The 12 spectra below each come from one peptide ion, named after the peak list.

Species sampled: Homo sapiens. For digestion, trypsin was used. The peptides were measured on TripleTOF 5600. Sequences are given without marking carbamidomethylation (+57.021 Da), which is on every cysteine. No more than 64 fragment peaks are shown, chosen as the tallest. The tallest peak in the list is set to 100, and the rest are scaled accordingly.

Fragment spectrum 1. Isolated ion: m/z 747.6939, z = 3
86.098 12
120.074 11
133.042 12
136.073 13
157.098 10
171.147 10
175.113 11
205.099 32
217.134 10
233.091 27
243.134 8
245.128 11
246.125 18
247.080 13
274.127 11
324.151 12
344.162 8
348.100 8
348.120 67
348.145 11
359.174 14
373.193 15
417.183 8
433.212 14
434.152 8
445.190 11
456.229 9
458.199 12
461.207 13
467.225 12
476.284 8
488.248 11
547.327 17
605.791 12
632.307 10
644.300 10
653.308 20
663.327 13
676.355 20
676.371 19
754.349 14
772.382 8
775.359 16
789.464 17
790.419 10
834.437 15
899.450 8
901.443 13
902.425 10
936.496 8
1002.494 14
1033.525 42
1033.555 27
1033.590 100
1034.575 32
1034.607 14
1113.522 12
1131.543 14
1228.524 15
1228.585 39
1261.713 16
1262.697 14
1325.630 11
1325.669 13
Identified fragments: 467.225 (y3 +EYR) | 653.308 (y4 +W) | 754.349 (y5 +T) | 1228.585 (y9) | 1325.630 (y10 +P) | 359.174 (b3 +VVC) | 1113.522 (y8-18) | 605.791 (y9-18^2) | 171.147 (a2) | 86.098 (imm(L/I)) | 133.042 (imm(C(cam))) | 136.073 (imm(Y))
Rank 1: VVCICLGNPPETFTWEYR (confidence 90%)
PTMs: only the fixed ones
Matched intensity: 17%
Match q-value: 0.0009
Protein's organism: Homo sapiens

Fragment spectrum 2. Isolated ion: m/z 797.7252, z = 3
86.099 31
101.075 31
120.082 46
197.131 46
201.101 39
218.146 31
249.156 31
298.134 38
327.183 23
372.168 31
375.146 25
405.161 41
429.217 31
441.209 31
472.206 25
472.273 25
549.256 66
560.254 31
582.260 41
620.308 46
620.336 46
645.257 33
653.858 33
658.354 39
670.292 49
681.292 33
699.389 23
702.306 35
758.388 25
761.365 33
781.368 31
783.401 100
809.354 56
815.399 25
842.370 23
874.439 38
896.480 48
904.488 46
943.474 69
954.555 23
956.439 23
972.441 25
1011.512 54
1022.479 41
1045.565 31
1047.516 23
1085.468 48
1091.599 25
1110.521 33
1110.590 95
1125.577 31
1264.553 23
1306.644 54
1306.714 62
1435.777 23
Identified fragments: 218.146 (y2 +AK) | 620.336 (y6) | 783.401 (y7 +Y) | 896.480 (y8 +L) | 1011.512 (y9 +D) | 1110.590 (y10 +V) | 1306.714 (y12 +PV) | 653.858 (y12^2) | 809.354 (b7) | 956.439 (b8 +F) | 1085.468 (b9 +E) | 249.156 (a2) | 86.099 (imm(L/I)) | 120.082 (imm(F))
Rank 1: IYCMLGAFEPVVDLYSSLDAK (confidence 90%)
PTMs: only the fixed ones
Matched intensity: 33%
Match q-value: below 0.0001
Protein's organism: Homo sapiens

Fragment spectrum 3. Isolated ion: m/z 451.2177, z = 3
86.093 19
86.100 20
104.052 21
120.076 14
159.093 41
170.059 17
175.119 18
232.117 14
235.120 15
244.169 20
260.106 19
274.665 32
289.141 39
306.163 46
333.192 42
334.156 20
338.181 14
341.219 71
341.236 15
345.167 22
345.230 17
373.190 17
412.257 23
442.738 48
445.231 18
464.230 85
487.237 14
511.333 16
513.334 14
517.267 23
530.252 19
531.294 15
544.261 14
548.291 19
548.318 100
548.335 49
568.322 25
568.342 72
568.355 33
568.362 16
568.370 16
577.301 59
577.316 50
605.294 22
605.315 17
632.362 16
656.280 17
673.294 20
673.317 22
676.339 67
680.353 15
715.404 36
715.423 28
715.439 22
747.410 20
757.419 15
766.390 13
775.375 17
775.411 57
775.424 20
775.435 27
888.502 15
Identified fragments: 175.119 (y1 +R) | 338.181 (y2 +Y) | 548.318 (y4 +PI) | 274.665 (y4^2) | 260.106 (b2 +CV) | 373.190 (b3 +L) | 487.237 (b4 +N) | 673.294 (b6 +EG) | 531.294 (y4-17) | 104.052 (imm(M))
Rank 1: CVLNEGMPIYR (confidence 99%)
PTMs: only the fixed ones
Matched intensity: 15%
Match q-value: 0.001
Protein's organism: Homo sapiens

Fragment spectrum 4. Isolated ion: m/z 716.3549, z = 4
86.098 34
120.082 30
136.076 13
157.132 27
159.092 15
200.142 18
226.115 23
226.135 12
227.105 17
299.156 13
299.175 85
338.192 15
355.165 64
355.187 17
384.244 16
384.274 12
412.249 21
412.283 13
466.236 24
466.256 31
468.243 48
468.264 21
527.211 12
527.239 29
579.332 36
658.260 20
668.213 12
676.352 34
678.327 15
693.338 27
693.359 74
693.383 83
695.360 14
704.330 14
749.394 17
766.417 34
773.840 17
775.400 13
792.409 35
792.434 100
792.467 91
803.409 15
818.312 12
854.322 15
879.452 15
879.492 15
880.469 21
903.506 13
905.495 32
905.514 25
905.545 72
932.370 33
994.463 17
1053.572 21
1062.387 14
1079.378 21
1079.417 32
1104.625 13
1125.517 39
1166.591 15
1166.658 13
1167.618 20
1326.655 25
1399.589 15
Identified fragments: 466.236 (y3 +QYR) | 579.332 (y4 +L) | 693.359 (y5 +N) | 792.434 (y6 +V) | 905.514 (y7 +L) | 1326.655 (y10 +CNF) | 299.175 (b3 +ALN) | 412.249 (b4 +I) | 766.417 (b7 +PEQ) | 879.492 (b8 +L) | 1104.625 (b10 +PQ) | 676.352 (y5-17) | 775.400 (y6-17) | 749.394 (b7-17) | 157.132 (a2) | 468.243 (int IPEQ) | 658.260 (int PQWDM) | 86.098 (imm(L/I)) | 120.082 (imm(F)) | 136.076 (imm(Y)) | 159.092 (imm(W))
Rank 1: ALNIPEQLPQWDMCNFLVNLQYR (confidence 99%)
PTMs: only the fixed ones
Matched intensity: 40%
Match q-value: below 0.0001
Protein's organism: Homo sapiens

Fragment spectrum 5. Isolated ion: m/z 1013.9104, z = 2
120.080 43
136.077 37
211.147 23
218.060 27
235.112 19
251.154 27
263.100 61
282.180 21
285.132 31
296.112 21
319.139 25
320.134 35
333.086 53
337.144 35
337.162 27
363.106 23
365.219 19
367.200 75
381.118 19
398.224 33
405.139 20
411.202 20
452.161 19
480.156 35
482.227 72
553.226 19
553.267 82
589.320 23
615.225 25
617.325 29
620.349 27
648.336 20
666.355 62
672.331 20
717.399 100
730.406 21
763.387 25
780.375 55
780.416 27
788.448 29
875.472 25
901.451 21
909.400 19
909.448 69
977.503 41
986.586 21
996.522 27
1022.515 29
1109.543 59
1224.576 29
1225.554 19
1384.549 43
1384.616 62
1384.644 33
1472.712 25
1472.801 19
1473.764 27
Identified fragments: 367.200 (y3 +GYK) | 482.227 (y4 +D) | 553.267 (y5 +A) | 666.355 (y6 +L) | 780.375 (y7 +N) | 909.448 (y8 +E) | 1022.515 (y9 +L) | 1109.543 (y10 +S) | 1224.576 (y11 +D) | 1384.616 (y12 +C) | 263.100 (b2 +FD) | 480.156 (b4 +GC) | 648.336 (y6-18) | 235.112 (a2) | 452.161 (a4) | 218.060 (int GC) | 333.086 (int DGC) | 120.080 (imm(F)) | 136.077 (imm(Y))
Rank 1: FDGCYCDSLENLADGYK (confidence 99%)
PTMs: only the fixed ones
Matched intensity: 46%
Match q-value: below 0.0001
Protein's organism: Homo sapiens

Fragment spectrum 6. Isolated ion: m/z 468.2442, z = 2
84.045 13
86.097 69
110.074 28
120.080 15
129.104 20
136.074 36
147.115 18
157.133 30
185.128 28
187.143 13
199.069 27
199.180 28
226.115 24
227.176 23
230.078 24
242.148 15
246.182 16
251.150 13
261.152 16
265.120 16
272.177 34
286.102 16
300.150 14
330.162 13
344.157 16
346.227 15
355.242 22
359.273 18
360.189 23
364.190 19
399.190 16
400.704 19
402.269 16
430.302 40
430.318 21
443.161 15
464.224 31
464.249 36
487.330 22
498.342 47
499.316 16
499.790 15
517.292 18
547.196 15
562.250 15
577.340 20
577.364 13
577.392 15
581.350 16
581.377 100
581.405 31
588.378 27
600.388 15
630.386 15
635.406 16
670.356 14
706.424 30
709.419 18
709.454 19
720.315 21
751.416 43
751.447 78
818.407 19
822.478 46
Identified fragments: 147.115 (y1 +K) | 246.182 (y2 +V) | 430.302 (y4 +AL) | 577.364 (y5 +F) | 706.424 (y6 +E) | 230.078 (b2 +DN) | 129.104 (y1-18) | 84.045 (imm(E-18)) | 86.097 (imm(L/I)) | 120.080 (imm(F))
Rank 1: DNEFALVK (confidence 90%)
PTMs: none
Matched intensity: 17%
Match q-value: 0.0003
Protein's organism: Homo sapiens

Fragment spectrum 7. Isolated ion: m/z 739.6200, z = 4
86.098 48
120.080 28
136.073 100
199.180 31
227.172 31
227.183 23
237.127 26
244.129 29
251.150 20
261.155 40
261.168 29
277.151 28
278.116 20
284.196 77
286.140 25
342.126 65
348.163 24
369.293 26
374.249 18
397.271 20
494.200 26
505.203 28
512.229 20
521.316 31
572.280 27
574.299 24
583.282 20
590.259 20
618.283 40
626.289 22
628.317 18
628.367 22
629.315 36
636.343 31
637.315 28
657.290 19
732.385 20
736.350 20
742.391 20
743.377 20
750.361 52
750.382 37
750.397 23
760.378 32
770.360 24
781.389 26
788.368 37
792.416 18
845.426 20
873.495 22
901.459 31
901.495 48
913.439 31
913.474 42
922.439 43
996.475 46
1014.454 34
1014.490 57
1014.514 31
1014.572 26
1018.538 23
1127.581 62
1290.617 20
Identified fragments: 261.155 (y2 +NK) | 521.316 (y4 +FI) | 636.343 (y5 +D) | 750.382 (y6 +N) | 913.439 (y7 +Y) | 1014.490 (y8 +T) | 1127.581 (y9 +L) | 1290.617 (y10 +Y) | 227.172 (b2 +LL) | 284.196 (b3 +G) | 901.459 (b8) | 244.129 (y2-17) | 996.475 (y8-18) | 637.315 (y10-17^2) | 199.180 (a2) | 342.126 (int PED) | 86.098 (imm(L/I)) | 120.080 (imm(F)) | 136.073 (imm(Y))
Rank 1: LLGLPEDYLYGQTTTYLTYNDFINK (confidence 90%)
PTMs: none
Matched intensity: 41%
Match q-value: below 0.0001
Protein's organism: Homo sapiens

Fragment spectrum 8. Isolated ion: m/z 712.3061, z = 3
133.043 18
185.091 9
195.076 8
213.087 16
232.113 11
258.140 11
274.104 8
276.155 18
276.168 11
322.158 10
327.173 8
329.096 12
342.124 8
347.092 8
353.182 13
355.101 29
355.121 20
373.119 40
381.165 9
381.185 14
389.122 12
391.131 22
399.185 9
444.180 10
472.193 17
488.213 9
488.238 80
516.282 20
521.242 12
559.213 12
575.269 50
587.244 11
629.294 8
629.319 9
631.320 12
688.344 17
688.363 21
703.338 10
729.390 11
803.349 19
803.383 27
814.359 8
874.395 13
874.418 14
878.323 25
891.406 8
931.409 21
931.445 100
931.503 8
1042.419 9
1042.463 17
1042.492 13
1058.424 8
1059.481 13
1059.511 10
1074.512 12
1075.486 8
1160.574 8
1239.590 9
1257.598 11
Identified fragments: 276.155 (y2 +EK) | 488.238 (y4 +PD) | 575.269 (y5 +S) | 688.344 (y6 +L) | 803.383 (y7 +D) | 874.418 (y8 +A) | 931.445 (y9 +G) | 1059.481 (y10 +Q) | 1257.598 (y12 +PT) | 629.294 (y12^2) | 391.131 (b3 +ETC) | 878.323 (b8) | 258.140 (y2-18) | 1042.463 (y10-17) | 521.242 (y10-18^2) | 1239.590 (y12-18) | 814.359 (y16-18^2) | 213.087 (b2-18) | 373.119 (b3-18) | 472.193 (b4-18) | 559.213 (b5-18) | 1058.424 (b10-18) | 185.091 (int SP) | 274.104 (int SGE) | 133.043 (imm(C(cam)))
Rank 1: ETCVSGEDPTQGADLSPDEK (confidence 99%)
PTMs: only the fixed ones
Matched intensity: 57%
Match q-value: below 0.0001
Protein's organism: Homo sapiens

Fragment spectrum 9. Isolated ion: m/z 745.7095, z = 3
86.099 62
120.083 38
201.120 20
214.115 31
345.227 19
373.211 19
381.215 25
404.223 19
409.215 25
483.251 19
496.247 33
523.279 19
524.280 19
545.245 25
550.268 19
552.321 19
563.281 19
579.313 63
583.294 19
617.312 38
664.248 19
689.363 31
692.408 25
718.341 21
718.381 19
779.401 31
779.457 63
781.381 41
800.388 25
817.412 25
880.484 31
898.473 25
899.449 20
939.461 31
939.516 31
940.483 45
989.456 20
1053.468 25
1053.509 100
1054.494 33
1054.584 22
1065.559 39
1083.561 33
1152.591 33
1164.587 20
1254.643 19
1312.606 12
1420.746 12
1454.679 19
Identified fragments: 345.227 (y3 +AVR) | 692.408 (y6 +LFS) | 779.457 (y7 +S) | 939.461 (y8 +C) | 1053.509 (y9 +N) | 1152.591 (y10 +V) | 898.473 (b8) | 1083.561 (b10 +NA) | 381.215 (y7-18^2) | 409.215 (b4-18) | 496.247 (b5-18) | 781.381 (b7-18) | 1065.559 (b10-18) | 1164.587 (b11-18) | 86.099 (imm(L/I)) | 120.083 (imm(F))
Rank 1: EPSLSWVVNAVNCSLFSAVR (confidence 90%)
PTMs: only the fixed ones
Matched intensity: 43%
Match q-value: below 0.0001
Protein's organism: Homo sapiens

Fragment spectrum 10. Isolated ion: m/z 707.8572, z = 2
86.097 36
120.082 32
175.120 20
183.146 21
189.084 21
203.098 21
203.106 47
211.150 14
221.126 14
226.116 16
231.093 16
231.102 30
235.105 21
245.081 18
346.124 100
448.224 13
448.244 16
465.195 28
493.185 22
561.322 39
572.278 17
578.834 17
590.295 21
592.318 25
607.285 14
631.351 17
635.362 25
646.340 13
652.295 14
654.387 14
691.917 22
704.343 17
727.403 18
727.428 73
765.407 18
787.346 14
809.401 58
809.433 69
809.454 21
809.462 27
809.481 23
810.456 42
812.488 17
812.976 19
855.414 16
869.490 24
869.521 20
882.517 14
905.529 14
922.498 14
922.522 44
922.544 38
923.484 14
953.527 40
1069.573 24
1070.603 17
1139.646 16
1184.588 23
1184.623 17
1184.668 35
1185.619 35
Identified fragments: 175.120 (y1 +R) | 561.322 (y4 +LCL) | 809.433 (y6 +TF) | 922.522 (y7 +L) | 1069.573 (y8 +F) | 1184.623 (y9 +D) | 231.102 (b2 +TE) | 346.124 (b3 +D) | 493.185 (b4 +F) | 203.106 (a2) | 86.097 (imm(L/I)) | 120.082 (imm(F))
Rank 1: TEDFLTFLCLR (confidence 99%)
PTMs: only the fixed ones
Matched intensity: 31%
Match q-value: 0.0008
Protein's organism: Homo sapiens

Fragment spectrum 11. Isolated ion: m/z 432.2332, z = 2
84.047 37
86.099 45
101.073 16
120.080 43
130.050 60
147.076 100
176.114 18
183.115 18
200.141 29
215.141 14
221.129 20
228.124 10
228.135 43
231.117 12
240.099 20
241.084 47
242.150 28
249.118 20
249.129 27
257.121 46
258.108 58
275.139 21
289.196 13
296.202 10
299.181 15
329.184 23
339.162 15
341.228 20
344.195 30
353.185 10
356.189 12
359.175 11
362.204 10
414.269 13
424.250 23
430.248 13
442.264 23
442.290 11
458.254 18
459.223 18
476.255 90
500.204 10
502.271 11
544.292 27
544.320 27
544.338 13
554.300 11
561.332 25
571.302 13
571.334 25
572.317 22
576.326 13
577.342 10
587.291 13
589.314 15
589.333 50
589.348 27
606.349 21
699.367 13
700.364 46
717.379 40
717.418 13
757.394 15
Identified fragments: 147.076 (y1 +Q) | 275.139 (y2 +Q) | 502.271 (y4 +NL) | 362.204 (b3 +FTL) | 476.255 (b4 +N) | 589.333 (b5 +L) | 717.379 (b6 +Q) | 130.050 (y1-17) | 258.108 (y2-17) | 699.367 (y6-17) | 231.117 (b2-18) | 344.195 (b3-18) | 459.223 (b4-17) | 571.334 (b5-18) | 572.317 (b5-17) | 700.364 (b6-17) | 221.129 (a2) | 200.141 (int LN-28) | 228.135 (int LN) | 242.150 (int LQ) | 329.184 (int TLN) | 442.264 (int TLNL) | 86.099 (imm(L/I)) | 120.080 (imm(F))
Rank 1: FTLNLQQ (confidence 95%)
PTMs: none
Matched intensity: 55%
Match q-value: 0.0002
Protein's organism: Homo sapiens

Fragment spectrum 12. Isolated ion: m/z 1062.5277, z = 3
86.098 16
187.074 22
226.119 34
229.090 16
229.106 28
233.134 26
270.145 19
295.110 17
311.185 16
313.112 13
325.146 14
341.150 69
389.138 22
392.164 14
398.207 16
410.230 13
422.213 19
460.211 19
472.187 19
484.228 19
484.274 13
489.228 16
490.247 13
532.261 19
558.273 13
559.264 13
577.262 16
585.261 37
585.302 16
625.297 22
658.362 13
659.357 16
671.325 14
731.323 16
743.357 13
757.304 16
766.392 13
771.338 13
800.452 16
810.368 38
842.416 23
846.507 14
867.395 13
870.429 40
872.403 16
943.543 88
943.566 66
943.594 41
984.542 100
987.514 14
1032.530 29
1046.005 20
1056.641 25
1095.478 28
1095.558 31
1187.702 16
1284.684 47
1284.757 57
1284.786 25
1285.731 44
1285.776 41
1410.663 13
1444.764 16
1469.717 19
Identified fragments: 846.507 (y8) | 943.566 (y9 +P) | 1056.641 (y10 +L) | 1187.702 (y11 +M) | 1284.757 (y12 +P) | 1444.764 (y13 +C) | 766.392 (y14^2 +S) | 187.074 (b2 +EG) | 757.304 (b8) | 86.098 (imm(L/I))
Rank 1: EGVPGADMLPQPYLDASCPMLPTALVSLSR (confidence 90%)
PTMs: only the fixed ones
Matched intensity: 16%
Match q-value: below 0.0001
Protein's organism: Homo sapiens